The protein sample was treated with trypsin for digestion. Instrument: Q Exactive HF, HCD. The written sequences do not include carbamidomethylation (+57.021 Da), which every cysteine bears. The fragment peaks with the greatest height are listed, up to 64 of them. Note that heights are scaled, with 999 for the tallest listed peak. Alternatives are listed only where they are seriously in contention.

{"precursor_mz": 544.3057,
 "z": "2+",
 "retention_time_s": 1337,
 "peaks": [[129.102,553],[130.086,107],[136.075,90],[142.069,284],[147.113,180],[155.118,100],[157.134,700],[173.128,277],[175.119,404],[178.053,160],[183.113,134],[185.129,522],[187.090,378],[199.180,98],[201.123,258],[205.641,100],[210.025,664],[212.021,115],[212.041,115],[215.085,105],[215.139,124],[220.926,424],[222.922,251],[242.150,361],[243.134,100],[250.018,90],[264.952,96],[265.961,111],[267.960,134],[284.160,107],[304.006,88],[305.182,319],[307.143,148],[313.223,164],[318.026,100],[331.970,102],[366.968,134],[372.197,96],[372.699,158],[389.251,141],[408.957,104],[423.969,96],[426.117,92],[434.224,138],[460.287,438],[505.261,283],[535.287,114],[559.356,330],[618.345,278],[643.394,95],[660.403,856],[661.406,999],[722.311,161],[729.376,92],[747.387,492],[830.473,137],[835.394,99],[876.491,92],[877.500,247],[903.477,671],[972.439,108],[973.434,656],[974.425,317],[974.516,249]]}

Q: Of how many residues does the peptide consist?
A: The peptide has 11 residues.

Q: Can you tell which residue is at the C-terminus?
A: Lysine (K).

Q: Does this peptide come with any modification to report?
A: No reportable modification.

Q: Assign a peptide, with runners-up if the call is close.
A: LAGVELAETGK
P(correct): 0.99

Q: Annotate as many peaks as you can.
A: 129.102 -> y1-H2O; 130.086 -> y1-NH3; 147.113 -> y1; 157.134 -> a2; 185.129 -> b2; 242.150 -> b3; 305.182 -> y3; 434.224 -> y4; 505.261 -> y5; 618.345 -> y6; 729.376 -> y7-H2O; 747.387 -> y7; 903.477 -> y9; 974.516 -> y10

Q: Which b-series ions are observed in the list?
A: b2 and b3.

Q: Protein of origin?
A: Protein C3orf33 (C3orf33, Q6P1S2), residues 118 to 128.

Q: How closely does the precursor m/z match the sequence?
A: The expected m/z is 544.3033, making the error +4.4 ppm.

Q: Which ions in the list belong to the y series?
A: y1, y3, y4, y5, y6, y7, y9 and y10.